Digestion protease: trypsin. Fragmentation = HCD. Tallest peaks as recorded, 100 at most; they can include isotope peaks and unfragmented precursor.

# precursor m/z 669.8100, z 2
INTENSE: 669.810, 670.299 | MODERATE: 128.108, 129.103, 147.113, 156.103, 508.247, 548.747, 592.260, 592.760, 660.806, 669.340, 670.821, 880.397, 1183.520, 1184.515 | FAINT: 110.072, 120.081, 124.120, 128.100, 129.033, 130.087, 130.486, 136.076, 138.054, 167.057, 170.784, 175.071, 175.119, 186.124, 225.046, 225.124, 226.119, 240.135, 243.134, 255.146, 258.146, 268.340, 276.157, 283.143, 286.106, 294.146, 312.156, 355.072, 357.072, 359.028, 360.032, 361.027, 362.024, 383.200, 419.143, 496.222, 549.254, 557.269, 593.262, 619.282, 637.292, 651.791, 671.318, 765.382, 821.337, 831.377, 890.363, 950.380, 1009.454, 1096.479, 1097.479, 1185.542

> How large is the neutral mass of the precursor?
A neutral mass of 1337.605 Da follows from (m/z − 1.00728) × 2.

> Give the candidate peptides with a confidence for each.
{"(+42.01)-LSSEDKETMEK": "99%"}

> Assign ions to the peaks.
a1 128.108
y1-H2O 129.103
y1-NH3 130.087
y1 147.113
b1 156.103
SS internal 175.071
b2-H2O 225.124
b2 243.134
y2-H2O 258.146
y2 276.157
b3-H2O 312.156
y6++ 383.200
SSED internal 419.143
y8-H2O++ 496.222
y4 508.247
y9++ 548.747
y9++ isotope 549.254
y10++ 592.260
y10++ isotope 592.760
y10++ 2nd isotope 593.262
y5-H2O 619.282
y5 637.292
precursor-H2O++ 660.806
precursor++ 669.810
y6 765.382
b7 831.377
y8 1009.454
y9 1096.479
y9 isotope 1097.479
y10 1183.520
y10 isotope 1184.515

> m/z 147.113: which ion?
The peak at m/z 147.113 is assigned to y1, which represents the last residue (K), charge 1+.

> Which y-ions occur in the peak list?
y1, y2, y4, y5, y6, y8, y9 and y10.